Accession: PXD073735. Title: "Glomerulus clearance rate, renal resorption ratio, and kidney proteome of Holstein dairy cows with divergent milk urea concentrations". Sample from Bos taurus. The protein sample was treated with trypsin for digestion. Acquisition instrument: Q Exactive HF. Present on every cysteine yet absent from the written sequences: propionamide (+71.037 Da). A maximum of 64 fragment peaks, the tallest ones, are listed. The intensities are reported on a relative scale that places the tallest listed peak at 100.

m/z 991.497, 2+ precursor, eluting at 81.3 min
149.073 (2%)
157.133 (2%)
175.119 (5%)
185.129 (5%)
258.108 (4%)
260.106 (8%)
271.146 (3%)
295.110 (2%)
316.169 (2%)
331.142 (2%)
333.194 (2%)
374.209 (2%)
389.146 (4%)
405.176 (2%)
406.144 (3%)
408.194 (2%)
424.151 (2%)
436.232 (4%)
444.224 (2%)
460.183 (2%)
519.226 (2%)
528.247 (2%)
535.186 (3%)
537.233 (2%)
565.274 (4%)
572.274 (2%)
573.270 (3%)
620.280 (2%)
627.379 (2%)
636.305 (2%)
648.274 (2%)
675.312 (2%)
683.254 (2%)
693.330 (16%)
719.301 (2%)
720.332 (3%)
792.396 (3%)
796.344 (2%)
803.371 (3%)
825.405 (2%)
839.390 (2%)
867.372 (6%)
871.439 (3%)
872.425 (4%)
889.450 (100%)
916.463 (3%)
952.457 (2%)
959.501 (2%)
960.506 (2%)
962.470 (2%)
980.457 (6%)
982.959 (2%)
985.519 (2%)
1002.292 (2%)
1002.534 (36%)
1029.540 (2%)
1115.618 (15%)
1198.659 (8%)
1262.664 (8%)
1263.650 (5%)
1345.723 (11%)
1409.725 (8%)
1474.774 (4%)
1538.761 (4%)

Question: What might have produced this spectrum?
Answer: LAMQEFM[Oxidation]ILPVGAENFR
Match confidence: 0.99

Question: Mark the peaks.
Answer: y1 (175.119); y3 (436.232); y4 (565.274); y5 (636.305); y6 (693.330); y7 (792.396); y8 (889.450); y9 (1002.534); y10 (1115.618); y11 (1262.664); y12 (1409.725); y13 (1538.761); b2 (185.129); b3 (316.169); b4 (444.224); b5 (573.270); b6 (720.332); b7 (867.372); b8 (980.457); y6-H2O (675.312); y8-H2O (871.439); y8-NH3 (872.425); y9-NH3 (985.519); y11-CH4SO (1198.659); y12-CH4SO (1345.723); y13-CH4SO (1474.774); y14-NH3++ (825.405); b7-CH4SO (803.371); b8-CH4SO (916.463); b9-CH4SO (1029.540); a2 (157.133); a8 (952.457); prec-CH4SO++ (959.501); internal QE (258.108); internal MQ (260.106); internal FM[Oxidation] (295.110); internal AMQ (331.142); internal M[Oxidation]IL (374.209); internal MQE (389.146); internal QEF (405.176); internal EFM[Oxidation]-H2O (406.144); internal FM[Oxidation]I (408.194); internal EFM[Oxidation] (424.151); internal AMQE (460.183); internal EFM[Oxidation]I (537.233)

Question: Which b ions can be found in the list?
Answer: b2, b3, b4, b5, b6, b7 and b8.